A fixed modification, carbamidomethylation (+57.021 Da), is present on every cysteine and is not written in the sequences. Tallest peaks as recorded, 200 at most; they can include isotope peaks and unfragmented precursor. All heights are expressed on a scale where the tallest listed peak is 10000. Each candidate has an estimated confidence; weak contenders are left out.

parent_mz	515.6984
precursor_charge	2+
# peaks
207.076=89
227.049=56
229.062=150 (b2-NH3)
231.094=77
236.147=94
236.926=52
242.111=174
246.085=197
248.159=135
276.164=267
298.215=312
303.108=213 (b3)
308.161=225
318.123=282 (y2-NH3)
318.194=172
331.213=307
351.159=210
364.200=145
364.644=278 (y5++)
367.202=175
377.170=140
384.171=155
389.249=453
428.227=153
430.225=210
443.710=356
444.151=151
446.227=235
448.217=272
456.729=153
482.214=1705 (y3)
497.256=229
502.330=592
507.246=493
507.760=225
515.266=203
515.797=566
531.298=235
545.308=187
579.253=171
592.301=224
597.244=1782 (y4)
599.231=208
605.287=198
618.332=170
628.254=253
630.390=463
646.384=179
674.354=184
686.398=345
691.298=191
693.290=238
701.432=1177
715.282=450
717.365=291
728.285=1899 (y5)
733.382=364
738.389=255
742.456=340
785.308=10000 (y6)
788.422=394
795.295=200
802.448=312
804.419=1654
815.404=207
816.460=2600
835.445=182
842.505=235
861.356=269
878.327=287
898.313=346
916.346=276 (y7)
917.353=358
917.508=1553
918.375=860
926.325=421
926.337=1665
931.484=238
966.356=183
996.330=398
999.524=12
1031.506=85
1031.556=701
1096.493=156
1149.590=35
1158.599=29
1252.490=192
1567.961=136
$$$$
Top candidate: NMGMDFCR
Posterior probability: 0.99
Modified residues: only the fixed ones
Elemental formula: C40H63N13O13S3
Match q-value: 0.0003
Protein: Procollagen-lysine,2-oxoglutarate 5-dioxygenase 2 (PLOD2, O00469)
Location: 373-380
Organism: Homo sapiens
Stretches of unproven order: F6-R8

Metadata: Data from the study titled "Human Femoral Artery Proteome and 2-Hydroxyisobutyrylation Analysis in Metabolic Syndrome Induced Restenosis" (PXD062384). The sample was sourced from Homo sapiens. Enzyme used for proteolysis: trypsin. Which instrument? timsTOF Pro. Fragment peaks have been charge-reduced to 1+ wherever their charge could be determined.